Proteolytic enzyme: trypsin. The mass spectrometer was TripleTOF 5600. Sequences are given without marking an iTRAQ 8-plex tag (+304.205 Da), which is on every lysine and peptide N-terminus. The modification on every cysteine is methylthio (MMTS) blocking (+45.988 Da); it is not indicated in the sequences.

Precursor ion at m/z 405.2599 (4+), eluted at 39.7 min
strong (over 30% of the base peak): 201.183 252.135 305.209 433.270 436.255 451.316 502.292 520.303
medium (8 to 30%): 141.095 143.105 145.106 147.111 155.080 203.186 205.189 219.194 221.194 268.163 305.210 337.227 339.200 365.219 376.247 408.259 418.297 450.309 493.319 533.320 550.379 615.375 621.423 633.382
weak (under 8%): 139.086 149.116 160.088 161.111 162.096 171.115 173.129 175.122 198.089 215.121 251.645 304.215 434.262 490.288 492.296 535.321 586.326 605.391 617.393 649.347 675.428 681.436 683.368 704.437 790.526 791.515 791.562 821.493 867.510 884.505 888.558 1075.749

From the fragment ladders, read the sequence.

Precursor m/z 405.2599 at 4+ works out to 1617.010 Da neutral mass.

y ions, from the C-terminus, starting at water plus a proton (19.018):
y1 451.316: +432.298 = K(+304.21)
y2 550.379: +99.063 = V
y3 621.423: +71.044 = A
y5 791.515: +170.092 = perhaps A + V, or G + L/I (order unknown)
From the final y ion to the full peptide (MH+): 826.50 = a stretch of undetermined residues

Here is the b series, read from the N-terminus and starting from a proton (1.007):
b1 433.270: +432.263 = Q with the terminal +304.21
b2 520.303: +87.033 = S
b3 633.382: +113.079 = L/I
b ion 884.505: +251.123 = a stretch of undetermined residues

Across the two ladders, b 633.382 to the complement of y 791.515: 194.13 = a stretch of undetermined residues
Across the two ladders, b 884.505 to the complement of y 791.515: 56.99 = G
Across the two ladders, b 884.505 to the complement of y 621.423: 113.10 = L/I

These singly charged ions give only part of the sequence: QSL{194.13}GLAVK. L = Leu or Ile.

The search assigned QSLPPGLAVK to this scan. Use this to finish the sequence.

The gap of 194.13 is PP, calculated 194.106.
The whole peptide comes to 1617.008 Da, against 1617.010 measured.

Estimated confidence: very strong
Annotated peaks: 252.135 = int PPG | 268.163 = int PGL | 305.210 = intact tag | 339.200 = int PGLA | 365.219 = int LPPG | 433.270 = b1 | 436.255 = int PPGLA | 451.316 = y1 | 492.296 = a2 | 493.319 = y7++ | 502.292 = b2-H2O | 520.303 = b2 | 535.321 = int PPGLAV | 550.379 = y2 | 605.391 = a3 | 615.375 = b3-H2O | 621.423 = y3 | 633.382 = b3 | 791.515 = y5 | 884.505 = b6